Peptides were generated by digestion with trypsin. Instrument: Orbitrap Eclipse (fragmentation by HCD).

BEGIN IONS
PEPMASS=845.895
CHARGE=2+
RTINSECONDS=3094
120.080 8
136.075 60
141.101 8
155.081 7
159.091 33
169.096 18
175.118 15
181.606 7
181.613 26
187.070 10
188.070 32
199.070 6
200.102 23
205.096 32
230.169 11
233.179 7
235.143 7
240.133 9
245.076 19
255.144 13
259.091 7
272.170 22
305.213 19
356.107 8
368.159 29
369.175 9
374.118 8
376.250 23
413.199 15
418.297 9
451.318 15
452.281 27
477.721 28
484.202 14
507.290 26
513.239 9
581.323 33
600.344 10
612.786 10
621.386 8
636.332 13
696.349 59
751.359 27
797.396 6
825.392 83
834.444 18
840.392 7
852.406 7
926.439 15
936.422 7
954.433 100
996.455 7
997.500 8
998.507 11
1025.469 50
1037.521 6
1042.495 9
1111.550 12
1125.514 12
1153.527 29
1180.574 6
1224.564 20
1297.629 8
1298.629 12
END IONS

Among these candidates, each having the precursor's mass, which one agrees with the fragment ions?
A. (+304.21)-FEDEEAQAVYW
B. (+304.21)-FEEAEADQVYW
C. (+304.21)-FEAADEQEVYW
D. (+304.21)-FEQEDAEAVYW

Answer: A

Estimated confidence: high, 99%
Matched peaks: {"y(1) +W": 205.096, "y(2) +Y": 368.159, "b(1) +(+304.21)-F": 452.281, "b(2) +E": 581.323, "b(3) +D": 696.349, "b(4) +E": 825.392, "b(5) +E": 954.433, "b(6) +A": 1025.469, "b(7) +Q": 1153.527, "b(8) +A": 1224.564, "b(5)-H2O": 936.422, "a(4)": 797.396, "a(5)": 926.439, "int AQ": 200.102, "int ED": 245.076, "int EE": 259.091, "int EDE-H2O": 356.107, "int EDE": 374.118, "imm. F": 120.080, "imm. Y": 136.075, "imm. W": 159.091, "tag ion": 305.213}